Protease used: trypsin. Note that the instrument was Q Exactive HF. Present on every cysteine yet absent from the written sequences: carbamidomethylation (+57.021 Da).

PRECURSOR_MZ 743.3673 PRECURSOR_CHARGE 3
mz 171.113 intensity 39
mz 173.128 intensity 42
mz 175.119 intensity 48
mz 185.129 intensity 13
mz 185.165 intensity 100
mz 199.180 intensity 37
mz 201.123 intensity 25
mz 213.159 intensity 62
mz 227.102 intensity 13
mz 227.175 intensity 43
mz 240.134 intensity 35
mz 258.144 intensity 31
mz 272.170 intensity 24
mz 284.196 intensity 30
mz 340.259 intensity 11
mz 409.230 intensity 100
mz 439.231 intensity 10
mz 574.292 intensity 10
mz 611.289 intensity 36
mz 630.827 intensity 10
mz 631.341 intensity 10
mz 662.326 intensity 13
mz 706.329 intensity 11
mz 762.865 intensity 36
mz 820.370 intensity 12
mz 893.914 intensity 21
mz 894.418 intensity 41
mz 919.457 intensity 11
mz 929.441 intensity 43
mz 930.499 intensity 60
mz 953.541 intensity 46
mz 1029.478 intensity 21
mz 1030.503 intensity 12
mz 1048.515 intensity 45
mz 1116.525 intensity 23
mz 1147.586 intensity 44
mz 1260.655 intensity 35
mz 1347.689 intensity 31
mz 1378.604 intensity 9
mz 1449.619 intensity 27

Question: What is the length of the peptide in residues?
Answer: It contains 20 residues.

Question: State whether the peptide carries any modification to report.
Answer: No, nothing to report.

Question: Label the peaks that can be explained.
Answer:
- y1, 175.119
- y2, 272.170
- y3, 409.230
- y5, 611.289
- y12²⁺, 706.329
- y13²⁺, 762.865
- y14²⁺, 820.370
- y15²⁺, 893.914
- y16²⁺, 929.441
- y18²⁺, 1029.478
- b2, 171.113
- b3, 258.144
- b3-H2O, 240.134
- y15²⁺+i, 894.418

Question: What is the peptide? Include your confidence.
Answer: GLSIAFDLATHRGYDSDHPR (prob. 99%)

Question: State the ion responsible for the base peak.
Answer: m/z 409.230 represents y3, namely the last 3 residues (HPR), charge 1+.

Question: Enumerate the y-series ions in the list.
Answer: y1, y2, y3, y5, y12, y13, y14, y15, y16 and y18.